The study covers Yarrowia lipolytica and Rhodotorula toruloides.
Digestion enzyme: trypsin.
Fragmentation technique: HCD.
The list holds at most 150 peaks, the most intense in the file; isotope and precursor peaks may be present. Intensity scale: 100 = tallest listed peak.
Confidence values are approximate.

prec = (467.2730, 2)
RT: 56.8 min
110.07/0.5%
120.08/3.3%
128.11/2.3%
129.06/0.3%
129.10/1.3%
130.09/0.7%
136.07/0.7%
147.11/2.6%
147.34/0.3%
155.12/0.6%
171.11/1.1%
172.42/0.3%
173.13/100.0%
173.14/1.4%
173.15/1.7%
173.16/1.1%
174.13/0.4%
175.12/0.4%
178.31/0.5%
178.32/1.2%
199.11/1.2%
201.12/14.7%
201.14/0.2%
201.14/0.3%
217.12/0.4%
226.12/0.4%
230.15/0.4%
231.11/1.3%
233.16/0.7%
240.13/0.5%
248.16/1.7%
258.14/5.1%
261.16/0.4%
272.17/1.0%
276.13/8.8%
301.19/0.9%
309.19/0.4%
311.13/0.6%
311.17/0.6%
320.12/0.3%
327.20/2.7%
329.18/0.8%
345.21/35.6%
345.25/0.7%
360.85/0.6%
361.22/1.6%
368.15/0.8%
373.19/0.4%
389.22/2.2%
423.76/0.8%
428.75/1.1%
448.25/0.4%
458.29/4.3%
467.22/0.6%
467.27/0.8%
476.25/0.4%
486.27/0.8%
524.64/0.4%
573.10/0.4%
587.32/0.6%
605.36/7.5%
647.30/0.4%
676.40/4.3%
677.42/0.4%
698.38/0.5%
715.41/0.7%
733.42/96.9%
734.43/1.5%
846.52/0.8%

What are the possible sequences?
SIGAFLPTK
Confidence in the match: 0.99

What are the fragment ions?
mz,ion
120.08,F immonium
129.06,GA internal
129.10,y1-H2O
130.09,y1-NH3
147.11,y1
171.11,IG internal
173.13,a2
199.11,PT internal
201.12,b2
230.15,a3
233.16,FL-CO internal
240.13,b3-H2O
248.16,y2
258.14,b3
261.16,FL internal
276.13,GAF internal
301.19,a4
311.17,b4-H2O
327.20,y3-H2O
329.18,b4
345.21,y3
389.22,IGAF internal
423.76,y8(2+)
448.25,a5
458.29,y4
467.27,precursor(2+)
476.25,b5
605.36,y5
676.40,y6
715.41,y7-H2O
733.42,y7
734.43,y7 M+1
846.52,y8

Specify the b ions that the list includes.
b2, b3, b4 and b5.